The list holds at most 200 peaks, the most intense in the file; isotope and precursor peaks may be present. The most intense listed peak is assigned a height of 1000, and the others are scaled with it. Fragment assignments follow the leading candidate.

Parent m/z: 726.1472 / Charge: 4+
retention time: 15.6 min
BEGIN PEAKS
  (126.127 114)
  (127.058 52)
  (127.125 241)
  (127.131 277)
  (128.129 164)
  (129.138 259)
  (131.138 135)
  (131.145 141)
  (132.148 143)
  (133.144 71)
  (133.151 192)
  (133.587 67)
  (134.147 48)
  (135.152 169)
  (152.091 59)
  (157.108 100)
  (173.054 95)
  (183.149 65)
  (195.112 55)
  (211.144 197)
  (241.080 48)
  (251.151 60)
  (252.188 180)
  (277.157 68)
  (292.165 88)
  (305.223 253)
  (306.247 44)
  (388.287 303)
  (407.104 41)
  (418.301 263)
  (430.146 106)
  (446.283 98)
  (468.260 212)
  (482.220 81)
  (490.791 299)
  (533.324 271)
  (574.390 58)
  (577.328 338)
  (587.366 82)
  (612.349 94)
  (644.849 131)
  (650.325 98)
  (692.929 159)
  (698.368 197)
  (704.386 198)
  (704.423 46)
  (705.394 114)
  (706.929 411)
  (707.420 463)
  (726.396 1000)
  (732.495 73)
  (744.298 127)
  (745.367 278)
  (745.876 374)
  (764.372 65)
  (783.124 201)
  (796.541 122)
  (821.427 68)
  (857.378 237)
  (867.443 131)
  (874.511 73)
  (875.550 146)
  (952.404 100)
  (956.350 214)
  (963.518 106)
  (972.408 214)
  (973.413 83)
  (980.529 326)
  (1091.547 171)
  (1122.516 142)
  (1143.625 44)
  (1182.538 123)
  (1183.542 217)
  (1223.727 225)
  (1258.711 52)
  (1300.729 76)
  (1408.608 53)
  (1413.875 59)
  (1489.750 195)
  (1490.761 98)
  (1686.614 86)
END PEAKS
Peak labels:
482.220	y3
744.298	y5
857.378	y6
972.408	y7
1182.538	y9
1489.750	y12
745.367	y12++
418.301	b1
533.324	b2
704.386	b4
867.443	b5
980.529	b6
706.929	b7++
157.108	y1-H2O
963.518	b6-NH3
126.127	tag reporter
127.125	tag reporter
127.131	tag reporter
128.129	tag reporter
129.138	tag reporter
131.138	tag reporter
131.145	tag reporter
132.148	tag reporter
133.144	tag reporter
133.151	tag reporter
134.147	tag reporter
135.152	tag reporter
705.394	b4 isotope
973.413	y7 isotope
1490.761	y12 isotope
Putative peptide: (tmtpro)-LDGNYLK(tmtpro)PPIPLDLMMC(cam)FR [near certain]
PTMs: a TMTpro tag on the N-terminus, a TMTpro tag on K7 and carbamidomethylation on C17
Elemental formula: C120[13C]14H215N27[15N]4O33S3
Mass error: -0.5 ppm
Share of listed intensity explained: 41%
Cleavages seen: 11 of 18
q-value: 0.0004
Protein match: Prolargin (PRELP, P51888)
Taxon: Homo sapiens
Residues the ladder does not order: G3-N4, P8-I10, P11-L12, C17-R19

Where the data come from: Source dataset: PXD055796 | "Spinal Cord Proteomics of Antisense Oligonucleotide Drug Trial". The sample was prepared from Homo sapiens. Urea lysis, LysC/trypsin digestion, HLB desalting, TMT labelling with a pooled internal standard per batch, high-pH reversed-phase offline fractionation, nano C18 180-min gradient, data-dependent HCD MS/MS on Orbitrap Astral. Sample conditions: run type: fraction series; material: spinal cord tissue; extract: high-pH reversed-phase peptide fraction; fraction: 49. Protease used: trypsin. Note that the data were acquired on Orbitrap Astral with HCD fragmentation.